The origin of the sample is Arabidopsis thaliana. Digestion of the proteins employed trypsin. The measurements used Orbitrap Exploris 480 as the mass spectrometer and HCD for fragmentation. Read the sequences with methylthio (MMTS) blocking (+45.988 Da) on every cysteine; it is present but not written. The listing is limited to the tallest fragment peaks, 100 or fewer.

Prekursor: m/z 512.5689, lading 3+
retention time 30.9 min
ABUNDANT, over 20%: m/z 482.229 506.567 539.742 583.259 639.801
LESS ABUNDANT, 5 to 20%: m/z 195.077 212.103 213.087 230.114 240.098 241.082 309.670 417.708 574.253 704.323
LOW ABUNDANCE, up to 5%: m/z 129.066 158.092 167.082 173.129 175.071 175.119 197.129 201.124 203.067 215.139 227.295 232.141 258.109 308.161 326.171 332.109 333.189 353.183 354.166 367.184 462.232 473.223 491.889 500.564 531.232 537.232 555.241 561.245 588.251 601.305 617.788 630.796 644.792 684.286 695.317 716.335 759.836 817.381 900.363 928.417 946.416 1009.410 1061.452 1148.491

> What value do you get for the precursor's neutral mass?
1534.685 Da, from (m/z − 1.00728) × 3.

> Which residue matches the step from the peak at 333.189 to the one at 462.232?
The gap comes to 129.043. The residue that fits is glutamate (E), residue mass 129.043.

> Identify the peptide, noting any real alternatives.
QEISDETDRETGR - 99%

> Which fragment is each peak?
y1-NH3 (158.092); int. IS-CO (173.129); int. SD-CO (175.071); y1 (175.119); int. IS (201.124); int. SD (203.067); a2 (230.114); y2 (232.141); b2-H2O (240.098); b2-NH3 (241.082); b2 (258.109); y5^2 (309.670); int. SDE (332.109); y3 (333.189); b3-H2O (353.183); b3-NH3 (354.166); y6^2 (367.184); y7^2 (417.708); y4 (462.232); y8-H2O^2 (473.223); y8^2 (482.229); p-H2O^3 (506.567); y9-NH3^2 (531.232); y9^2 (539.742); b5-H2O (555.241); y10-H2O^2 (574.253); y10^2 (583.259); y5-NH3 (601.305); y11-H2O^2 (630.796); y11^2 (639.801); b6-H2O (684.286); y12-H2O^2 (695.317); y12^2 (704.323); y6-NH3 (716.335); y7-NH3 (817.381); b8-H2O (900.363); y8-NH3 (946.416); y9-NH3 (1061.452); y10-NH3 (1148.491)

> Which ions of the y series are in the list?
y1, y2, y3, y4, y5, y6, y7, y8, y9, y10, y11 and y12.